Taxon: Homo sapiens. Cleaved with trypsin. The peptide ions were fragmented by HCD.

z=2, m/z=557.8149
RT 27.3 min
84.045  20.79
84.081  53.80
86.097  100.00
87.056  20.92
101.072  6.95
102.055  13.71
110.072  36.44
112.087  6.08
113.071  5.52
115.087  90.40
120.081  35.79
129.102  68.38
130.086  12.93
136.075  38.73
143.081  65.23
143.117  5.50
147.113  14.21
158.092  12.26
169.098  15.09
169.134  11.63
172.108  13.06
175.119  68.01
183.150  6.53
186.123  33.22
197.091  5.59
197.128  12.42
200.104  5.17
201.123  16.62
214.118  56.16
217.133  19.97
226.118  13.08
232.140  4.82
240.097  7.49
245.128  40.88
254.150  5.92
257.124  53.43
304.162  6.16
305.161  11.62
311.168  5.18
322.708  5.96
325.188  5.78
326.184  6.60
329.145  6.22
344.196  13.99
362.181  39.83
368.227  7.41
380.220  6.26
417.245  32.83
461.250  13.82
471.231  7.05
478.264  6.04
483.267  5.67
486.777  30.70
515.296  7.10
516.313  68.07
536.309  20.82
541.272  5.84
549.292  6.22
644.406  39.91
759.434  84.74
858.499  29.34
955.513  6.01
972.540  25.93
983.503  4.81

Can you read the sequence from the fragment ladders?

For precursor m/z 557.8149 and charge 2+: neutral mass 1113.615 Da.

y series, C-terminal residue first, counted from water plus a proton (19.018):
y1 175.119: +156.101 = R
y2 304.162: +129.043 = E
y3 417.245: +113.083 = L/I
y4 516.313: +99.068 = V
y5 644.406: +128.093 = K
y6 759.434: +115.028 = D
y7 858.499: +99.065 = V
y8 972.540: +114.041 = N
Remainder from the last y ion to MH+: 142.08 = maybe A + A

b series, N-terminal end first, starting from the mass of a proton (1.007):
b(n) 143.081: +142.074 = maybe A + A
b(n) 257.124: +114.043 = N

These singly charged ions give only part of the sequence: {142.074}NVDKVLER. L stands for leucine or isoleucine, which have the same mass.

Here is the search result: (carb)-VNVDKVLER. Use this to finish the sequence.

142.074 = (carb)-V (calculated 142.074)
Calculated mass 1113.614 Da; observed 1113.615 Da.

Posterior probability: 0.99
Peaks accounted for: 84.05 is imm. E-H2O, 84.08 is imm. K-NH3, 86.10 is imm. L/I, 87.06 is imm. N, 102.06 is imm. E, 112.09 is imm. R-NH3, 115.09 is a1, 143.08 is b1, 158.09 is y1-NH3, 175.12 is y1, 186.12 is NV-CO internal, 214.12 is NV internal, 240.10 is b2-NH3, 257.12 is b2, 304.16 is y2, 322.71 is y5++, 329.15 is NVD internal, 380.22 is y6++, 417.25 is y3, 478.26 is y8-NH3++, 486.78 is y8++, 516.31 is y4, 644.41 is y5, 759.43 is y6, 858.50 is y7, 955.51 is y8-NH3, 972.54 is y8